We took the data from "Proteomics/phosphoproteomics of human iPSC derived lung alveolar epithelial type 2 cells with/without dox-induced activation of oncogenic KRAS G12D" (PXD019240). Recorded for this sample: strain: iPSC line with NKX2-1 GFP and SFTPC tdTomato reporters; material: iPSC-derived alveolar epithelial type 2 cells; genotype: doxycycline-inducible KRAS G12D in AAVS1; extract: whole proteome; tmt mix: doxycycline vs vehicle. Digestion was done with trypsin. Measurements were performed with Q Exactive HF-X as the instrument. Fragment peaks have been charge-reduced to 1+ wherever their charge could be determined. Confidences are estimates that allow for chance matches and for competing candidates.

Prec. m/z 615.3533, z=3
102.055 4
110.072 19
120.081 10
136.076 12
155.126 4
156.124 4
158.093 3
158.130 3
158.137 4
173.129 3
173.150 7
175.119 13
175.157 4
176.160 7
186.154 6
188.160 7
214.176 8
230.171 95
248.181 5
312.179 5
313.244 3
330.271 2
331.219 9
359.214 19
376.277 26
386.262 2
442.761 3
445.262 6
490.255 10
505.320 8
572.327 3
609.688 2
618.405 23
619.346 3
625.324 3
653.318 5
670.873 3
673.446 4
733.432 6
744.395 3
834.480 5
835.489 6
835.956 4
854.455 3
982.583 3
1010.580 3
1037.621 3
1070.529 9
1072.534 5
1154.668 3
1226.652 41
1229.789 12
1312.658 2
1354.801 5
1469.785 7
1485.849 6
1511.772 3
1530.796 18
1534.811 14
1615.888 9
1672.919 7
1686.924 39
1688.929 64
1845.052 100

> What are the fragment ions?
- 376.277: y1
- 505.320: y2
- 618.405: y3
- 733.432: y4
- 834.480: y5
- 1354.801: y7
- 1485.849: y8
- 359.214: b1
- 490.255: b2
- 653.318: b3
- 1010.580: b4
- 1226.652: b6
- 331.219: a1
- 625.324: a3
- 982.583: a4
- 102.055: imm. E
- 136.076: imm. Y
- 230.171: whole tag

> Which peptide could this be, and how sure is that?
(+229.16)-EMYK(+229.16)TDLEK(+229.16)
ID confidence: 99%

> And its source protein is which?
Annexin A2 (ANXA2, P07355), residues 149 to 157; the same sequence is also encoded elsewhere (other genes: 1).

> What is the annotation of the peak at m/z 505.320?
The peak at m/z 505.320 is y2: the last 2 residues (EK), charge 1+.